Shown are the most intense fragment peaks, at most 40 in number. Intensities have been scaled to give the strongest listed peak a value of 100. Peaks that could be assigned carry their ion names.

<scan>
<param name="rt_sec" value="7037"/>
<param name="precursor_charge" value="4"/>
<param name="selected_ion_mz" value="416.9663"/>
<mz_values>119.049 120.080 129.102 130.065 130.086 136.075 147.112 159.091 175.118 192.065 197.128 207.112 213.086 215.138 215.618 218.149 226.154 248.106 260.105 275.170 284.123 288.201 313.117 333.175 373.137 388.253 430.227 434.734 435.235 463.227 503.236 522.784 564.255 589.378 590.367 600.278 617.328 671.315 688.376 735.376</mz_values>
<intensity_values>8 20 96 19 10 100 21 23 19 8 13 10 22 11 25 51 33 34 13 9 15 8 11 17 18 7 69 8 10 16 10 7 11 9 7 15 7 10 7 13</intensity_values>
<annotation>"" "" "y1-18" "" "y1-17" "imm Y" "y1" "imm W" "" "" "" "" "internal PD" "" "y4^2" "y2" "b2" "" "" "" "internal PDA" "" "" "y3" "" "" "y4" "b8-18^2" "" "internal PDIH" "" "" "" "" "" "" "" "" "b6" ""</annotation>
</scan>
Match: PKPDIHPTWYPDAK
Confidence: 0.90
Theoretical neutral mass: 1663.8358 Da | Precursor error: +0.2 ppm | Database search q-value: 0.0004 | Neutral mass: 1663.836 Da

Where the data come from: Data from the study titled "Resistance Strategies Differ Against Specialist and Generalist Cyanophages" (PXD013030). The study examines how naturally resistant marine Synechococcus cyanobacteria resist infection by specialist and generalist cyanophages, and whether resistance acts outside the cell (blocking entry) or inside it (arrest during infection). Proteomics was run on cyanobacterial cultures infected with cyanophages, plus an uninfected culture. Recorded for this sample: organism: Synechococcus; treatment: cyanophage infection. Digested with trypsin. For these measurements the instrument was Q Exactive and fragmentation was done by HCD.